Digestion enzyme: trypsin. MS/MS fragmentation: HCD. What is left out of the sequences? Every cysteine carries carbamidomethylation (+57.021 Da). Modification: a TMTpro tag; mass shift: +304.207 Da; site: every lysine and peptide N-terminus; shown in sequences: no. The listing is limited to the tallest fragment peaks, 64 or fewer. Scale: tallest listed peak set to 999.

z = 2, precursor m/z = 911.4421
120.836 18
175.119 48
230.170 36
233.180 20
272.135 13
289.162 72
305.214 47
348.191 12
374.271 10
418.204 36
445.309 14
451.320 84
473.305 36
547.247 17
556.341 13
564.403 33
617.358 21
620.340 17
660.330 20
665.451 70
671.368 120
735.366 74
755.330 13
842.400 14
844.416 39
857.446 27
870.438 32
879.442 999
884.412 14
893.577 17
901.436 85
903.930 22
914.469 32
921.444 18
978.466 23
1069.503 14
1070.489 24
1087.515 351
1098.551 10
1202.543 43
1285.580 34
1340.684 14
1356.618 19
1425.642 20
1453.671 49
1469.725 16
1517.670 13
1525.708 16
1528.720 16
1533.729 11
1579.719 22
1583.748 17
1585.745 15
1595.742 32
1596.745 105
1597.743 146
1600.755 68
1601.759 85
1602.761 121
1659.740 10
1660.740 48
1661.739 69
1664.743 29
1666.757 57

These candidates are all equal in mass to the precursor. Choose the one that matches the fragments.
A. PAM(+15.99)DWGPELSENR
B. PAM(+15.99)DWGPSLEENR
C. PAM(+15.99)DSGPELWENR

Candidate B, PAM(+15.99)DWGPSLEENR. Counting the matched b and y ions gives 13 for A, 15 for B and 9 for C.

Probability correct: 0.99
Matched peaks:
175.119 y1
289.162 y2
418.204 y3
547.247 y4
660.330 y5
844.416 y7
901.436 y8
1087.515 y9
1202.543 y10
473.305 b2
620.340 b3
735.366 b4
921.444 b5
978.466 b6
1533.729 b11
272.135 y2-NH3
884.412 y8-NH3
1069.503 y9-H2O
1070.489 y9-NH3
1285.580 y11-CH4SO
1356.618 y12-CH4SO
556.341 b3-CH4SO
671.368 b4-CH4SO
857.446 b5-CH4SO
914.469 b6-CH4SO
1098.551 b8-CH4SO
1340.684 b10-CH4SO
1469.725 b11-CH4SO
374.271 a1
445.309 a2
879.442 prec-CH4SO^2+
305.214 tag ion